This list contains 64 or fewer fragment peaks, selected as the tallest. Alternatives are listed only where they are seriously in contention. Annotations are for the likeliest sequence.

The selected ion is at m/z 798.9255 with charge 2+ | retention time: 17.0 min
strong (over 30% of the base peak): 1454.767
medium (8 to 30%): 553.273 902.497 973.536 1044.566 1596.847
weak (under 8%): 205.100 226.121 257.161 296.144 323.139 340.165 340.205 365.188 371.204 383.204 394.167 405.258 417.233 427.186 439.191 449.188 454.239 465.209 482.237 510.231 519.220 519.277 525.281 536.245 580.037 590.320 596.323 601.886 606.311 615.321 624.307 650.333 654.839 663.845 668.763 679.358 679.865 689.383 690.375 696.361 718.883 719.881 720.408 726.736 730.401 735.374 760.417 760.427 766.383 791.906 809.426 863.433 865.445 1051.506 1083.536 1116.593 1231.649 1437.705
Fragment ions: int. PQ (226.121), a5 (454.239), b5-NH3 (465.209), b5 (482.237), y4 (519.277), a6 (525.281), b6-NH3 (536.245), b6 (553.273), y5 (590.320), y13 2+ (615.321), b7 (624.307), y14 2+ (679.358), y14 2+ isotope (679.865), y6 (689.383), y15-H2O 2+ (718.883), y7 (760.417), b9 (766.383), y9 (902.497), y10 (973.536), y11 (1044.566), y15 (1454.767)
Match: AAPQNAAAAAAVADKEK, very strong
Error: +6.1 ppm; Matched intensity: 62%; Bond coverage: 12 of 16; From protein: Cytochrome c family protein (BruAb2_0829, Q577G2); Position in protein: 48-64

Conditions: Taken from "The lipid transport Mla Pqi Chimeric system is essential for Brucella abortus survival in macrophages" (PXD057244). Species sampled: Brucella abortus. Recorded for this sample: material: cell lysate; extract: Strep-tag affinity pull-down of MpcA (MagStrep XT beads). Digestion of the proteins employed trypsin. Instrument for these spectra: timsTOF Pro.